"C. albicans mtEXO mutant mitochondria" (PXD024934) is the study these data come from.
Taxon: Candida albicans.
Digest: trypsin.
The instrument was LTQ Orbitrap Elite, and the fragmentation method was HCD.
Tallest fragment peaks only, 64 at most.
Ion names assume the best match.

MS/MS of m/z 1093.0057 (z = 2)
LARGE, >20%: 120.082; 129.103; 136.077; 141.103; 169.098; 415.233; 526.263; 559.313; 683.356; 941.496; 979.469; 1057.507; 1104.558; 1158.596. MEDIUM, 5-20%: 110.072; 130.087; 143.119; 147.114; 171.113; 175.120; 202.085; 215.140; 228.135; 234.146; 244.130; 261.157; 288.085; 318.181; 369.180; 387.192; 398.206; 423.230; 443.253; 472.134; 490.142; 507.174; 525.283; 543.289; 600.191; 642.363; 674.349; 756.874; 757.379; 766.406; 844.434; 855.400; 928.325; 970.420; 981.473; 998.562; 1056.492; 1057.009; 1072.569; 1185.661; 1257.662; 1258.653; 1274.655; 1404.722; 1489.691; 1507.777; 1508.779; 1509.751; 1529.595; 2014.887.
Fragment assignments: 120.082 [imm(F)] | 129.103 [y1-H2O] | 130.087 [y1-NH3] | 136.077 [imm(Y)] | 147.114 [y1] | 202.085 [internal-SGG] | 228.135 [internal-GGI] | 244.130 [y2-NH3] | 261.157 [y2] | 288.085 [b3] | 318.181 [y3] | 398.206 [y4-NH3] | 415.233 [y4] | 472.134 [b5-H2O] | 490.142 [b5] | 526.263 [y5-NH3] | 543.289 [y5] | 600.191 [b6-H2O] | 642.363 [y6] | 844.434 [y8] | 928.325 [b8] | 1158.596 [y12] | 1257.662 [y13] | 1404.722 [y14]
Suggested sequence: N(deam)GDSDQYFVSGGIAMVQPGNK, probability 98%
Elemental formula: C93H141N25O34S
Monoisotopic mass: 2183.9793 Da
Mass error: +8.0 ppm
Matched intensity: 40%
Protein match: ATP synthase subunit delta, mitochondrial (ATP16, A0A1D8PUD2)
Protein's organism: Candida albicans
Residues whose order the peaks leave open: N1-D3, S4-D5, Q6-Y7, S10-I13, A14-M15